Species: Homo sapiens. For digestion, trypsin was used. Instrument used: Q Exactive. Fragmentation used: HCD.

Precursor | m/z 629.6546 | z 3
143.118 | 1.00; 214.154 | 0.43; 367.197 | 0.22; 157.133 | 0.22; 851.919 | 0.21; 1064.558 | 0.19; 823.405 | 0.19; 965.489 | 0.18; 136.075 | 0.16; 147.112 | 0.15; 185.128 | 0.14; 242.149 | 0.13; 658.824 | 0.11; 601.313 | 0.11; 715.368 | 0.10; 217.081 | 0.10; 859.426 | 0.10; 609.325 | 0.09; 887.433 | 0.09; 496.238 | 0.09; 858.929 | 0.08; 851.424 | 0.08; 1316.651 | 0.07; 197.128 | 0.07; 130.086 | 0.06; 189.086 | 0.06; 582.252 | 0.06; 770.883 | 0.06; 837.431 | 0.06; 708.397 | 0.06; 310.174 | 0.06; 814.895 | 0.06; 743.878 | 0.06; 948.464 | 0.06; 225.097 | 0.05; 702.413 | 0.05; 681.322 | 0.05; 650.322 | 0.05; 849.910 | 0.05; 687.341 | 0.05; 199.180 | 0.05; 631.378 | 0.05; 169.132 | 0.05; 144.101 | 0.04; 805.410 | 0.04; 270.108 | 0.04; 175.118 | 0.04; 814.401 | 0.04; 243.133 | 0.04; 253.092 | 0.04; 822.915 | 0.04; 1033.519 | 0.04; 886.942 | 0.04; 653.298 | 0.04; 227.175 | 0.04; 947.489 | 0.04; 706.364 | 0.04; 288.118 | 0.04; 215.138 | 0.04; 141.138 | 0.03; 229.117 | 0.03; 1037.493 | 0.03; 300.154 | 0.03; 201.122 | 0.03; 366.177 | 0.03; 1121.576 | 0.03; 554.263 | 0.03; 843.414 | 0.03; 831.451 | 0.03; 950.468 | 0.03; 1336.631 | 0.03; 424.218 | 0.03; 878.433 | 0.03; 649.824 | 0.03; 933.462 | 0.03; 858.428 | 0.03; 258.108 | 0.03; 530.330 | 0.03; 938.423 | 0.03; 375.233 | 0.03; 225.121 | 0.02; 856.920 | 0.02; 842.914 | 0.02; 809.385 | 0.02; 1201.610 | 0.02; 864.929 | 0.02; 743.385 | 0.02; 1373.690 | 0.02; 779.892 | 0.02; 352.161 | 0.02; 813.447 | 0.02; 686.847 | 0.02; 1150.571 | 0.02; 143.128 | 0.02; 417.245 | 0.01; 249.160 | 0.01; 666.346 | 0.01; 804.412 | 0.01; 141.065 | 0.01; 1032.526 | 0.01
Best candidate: LASE(+57.02)LDHVQEVLEGYK (0.35); (+57.02)-LASELDHVQEVLEGYK (0.10)
Positional isomers that this scan does not fully resolve.
Precursor neutral mass: 1885.942 Da
Annotation under the best match:
147.112: y1 +K
310.174: y2 +Y
367.197: y3 +G
496.238: y4 +E
609.325: y5 +L
708.397: y6 +V
837.431: y7 +E
965.489: y8 +Q
1064.558: y9 +V
1201.610: y10 +H
601.313: y10^2
1316.651: y11 +D
658.824: y11^2
715.368: y12^2 +L
851.919: y14^2 +SE(+57.02)
887.433: y15^2 +A
185.128: b2 +LA
130.086: y1-NH3
947.489: y8-H2O
948.464: y8-NH3
649.824: y11-H2O^2
650.322: y11-NH3^2
706.364: y12-H2O^2
842.914: y14-H2O^2
878.433: y15-H2O^2
1373.690: b12-H2O
157.133: a2
201.122: internal-LD-CO
215.138: internal-LE-CO
225.097: internal-DH-CO
225.121: internal-LE-H2O
229.117: internal-LD
243.133: internal-LE
253.092: internal-DH
258.108: internal-QE
300.154: internal-E(+57.02)L
352.161: internal-DHV
366.177: internal-LDH
136.075: immonium Y
843.414: y14-H2O^2 isotope